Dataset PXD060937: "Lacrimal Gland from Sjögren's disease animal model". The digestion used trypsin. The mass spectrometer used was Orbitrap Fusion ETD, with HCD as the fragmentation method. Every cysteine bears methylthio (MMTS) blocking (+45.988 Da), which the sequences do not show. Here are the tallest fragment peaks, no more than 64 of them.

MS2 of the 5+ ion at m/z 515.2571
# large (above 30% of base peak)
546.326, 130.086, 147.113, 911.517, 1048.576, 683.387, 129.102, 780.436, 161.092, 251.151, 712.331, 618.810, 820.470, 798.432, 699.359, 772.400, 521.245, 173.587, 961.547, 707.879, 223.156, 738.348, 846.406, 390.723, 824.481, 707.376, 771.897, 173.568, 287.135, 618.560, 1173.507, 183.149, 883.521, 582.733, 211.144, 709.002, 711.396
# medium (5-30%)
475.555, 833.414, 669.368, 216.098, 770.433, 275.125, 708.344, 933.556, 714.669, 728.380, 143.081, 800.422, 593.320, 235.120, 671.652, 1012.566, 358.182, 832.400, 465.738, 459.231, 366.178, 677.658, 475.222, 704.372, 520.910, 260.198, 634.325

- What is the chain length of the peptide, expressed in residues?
  The peptide is 22 residues long.

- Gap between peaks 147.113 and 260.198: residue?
  Gap 113.085: leucine or isoleucine (L/I), residue mass 113.084.

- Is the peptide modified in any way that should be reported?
  No modification to report.

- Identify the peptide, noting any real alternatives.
  TSNRPLMVIHHLDECPHSQALK
Confidence: 99%
Lower-ranked matches: none

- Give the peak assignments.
  546.33	y5
130.09	y1-NH3
147.11	y1
683.39	y6
129.10	y1-H2O
780.44	y7
161.09	a2
712.33	y12²⁺
521.25	internal PHSQA
390.72	y7²⁺
287.14	internal SQA
1173.51	y10
475.56	y12³⁺ M+1
669.37	b6
800.42	b7
1012.57	b9
358.18	internal SNR
459.23	b4
366.18	internal HLD
475.22	y12³⁺
520.91	y13³⁺
260.20	y2

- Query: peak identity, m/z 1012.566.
  The ion b9 gives the peak at m/z 1012.566; it corresponds to the first 9 residues (TSNRPLMVI), charge 1+.